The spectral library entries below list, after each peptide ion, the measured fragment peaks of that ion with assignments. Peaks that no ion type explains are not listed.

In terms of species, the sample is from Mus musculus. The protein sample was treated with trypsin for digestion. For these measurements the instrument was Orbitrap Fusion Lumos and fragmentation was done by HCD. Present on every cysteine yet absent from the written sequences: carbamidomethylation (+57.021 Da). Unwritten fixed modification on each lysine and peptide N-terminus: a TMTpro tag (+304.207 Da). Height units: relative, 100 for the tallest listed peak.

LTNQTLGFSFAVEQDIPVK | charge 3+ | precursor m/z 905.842
120.081,23.1 Imm-F
169.133,2.9 internal-PV-CO
197.128,2.6 internal-PV
201.123,3.4 internal-VE-CO
219.113,2.6 internal-FA
229.118,3.0 internal-VE
235.108,6.4 internal-FS
244.093,5.1 internal-QD
292.130,3.0 internal-GFS
305.214,6.4 tag ion
306.145,5.6 internal-SFA
324.225,4.3 y3++
355.124,10.0 internal-EQD-H2O
357.177,2.2 internal-VEQ
373.136,5.2 internal-EQD
418.299,10.0 b1+
451.320,45.7 y1+
472.203,2.3 internal-VEQD
519.347,5.2 b2+
550.388,7.1 y2+
633.388,6.2 b3+
647.442,100.0 y3+
760.523,7.2 y4+
761.447,14.2 b4+
844.480,7.4 b5-H2O+
862.497,17.5 b5+
875.556,5.3 y5+
957.569,4.3 b6-H2O+
975.581,18.1 b6+
1032.602,19.8 b7+
1132.652,2.6 y7+
1151.673,3.6 a8+
1179.668,8.1 b8+
1248.689,4.8 b9-H2O+
1266.708,5.2 b9+
Assignment confidence: high, 90%